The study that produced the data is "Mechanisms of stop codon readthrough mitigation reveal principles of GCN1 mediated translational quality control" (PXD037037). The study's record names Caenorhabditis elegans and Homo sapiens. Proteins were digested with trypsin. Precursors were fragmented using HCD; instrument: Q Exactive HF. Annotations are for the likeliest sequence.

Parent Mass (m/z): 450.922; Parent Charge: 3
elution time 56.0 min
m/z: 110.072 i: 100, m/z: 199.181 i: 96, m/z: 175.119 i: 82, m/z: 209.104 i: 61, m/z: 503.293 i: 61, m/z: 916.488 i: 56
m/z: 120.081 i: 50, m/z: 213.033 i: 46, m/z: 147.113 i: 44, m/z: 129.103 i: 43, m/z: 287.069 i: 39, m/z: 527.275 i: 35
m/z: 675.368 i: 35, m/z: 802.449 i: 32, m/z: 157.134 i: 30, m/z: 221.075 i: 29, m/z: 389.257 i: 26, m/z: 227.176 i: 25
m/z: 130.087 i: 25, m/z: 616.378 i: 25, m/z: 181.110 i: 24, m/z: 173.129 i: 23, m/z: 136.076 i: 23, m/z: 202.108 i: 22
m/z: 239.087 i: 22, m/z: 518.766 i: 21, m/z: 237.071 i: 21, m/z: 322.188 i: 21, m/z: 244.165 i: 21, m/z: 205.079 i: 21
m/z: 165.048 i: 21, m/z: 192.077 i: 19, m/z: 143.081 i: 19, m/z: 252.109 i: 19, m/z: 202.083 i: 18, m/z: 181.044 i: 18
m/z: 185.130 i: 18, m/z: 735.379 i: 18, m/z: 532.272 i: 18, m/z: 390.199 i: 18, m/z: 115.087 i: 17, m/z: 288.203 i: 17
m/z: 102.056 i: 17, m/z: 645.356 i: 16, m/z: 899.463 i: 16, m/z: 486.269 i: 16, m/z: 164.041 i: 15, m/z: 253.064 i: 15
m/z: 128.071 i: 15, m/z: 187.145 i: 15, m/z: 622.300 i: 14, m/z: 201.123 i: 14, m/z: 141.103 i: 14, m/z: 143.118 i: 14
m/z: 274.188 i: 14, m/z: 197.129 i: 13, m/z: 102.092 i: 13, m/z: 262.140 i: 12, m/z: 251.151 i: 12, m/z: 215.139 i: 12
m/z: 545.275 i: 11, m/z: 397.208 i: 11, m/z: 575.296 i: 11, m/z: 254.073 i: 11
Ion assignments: imm. E = 102.056; imm. H = 110.072; y1+ = 175.119; a2+ = 199.181; b2+ = 227.176; y2+ = 288.203; internal-LAH = 322.188; y3+ = 389.257; y4-NH3+ = 486.269; y4+ = 503.293; y9-NH3++ = 518.766; y9++ = 527.275; b10++ = 532.272; y5+ = 616.378; b7+ = 735.379; y7+ = 802.449; y8-NH3+ = 899.463; y8+ = 916.488
Candidates, best first:
#1 ILAHNGEINTLR (prob. 0.99)
Modified residues: none
Calculated monoisotopic mass: 1349.7415 Da
Matched intensity: 41%
Backbone bonds with an ion: 9 of 11
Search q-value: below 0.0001
Organism: Caenorhabditis elegans
Precursor neutral mass: 1349.744 Da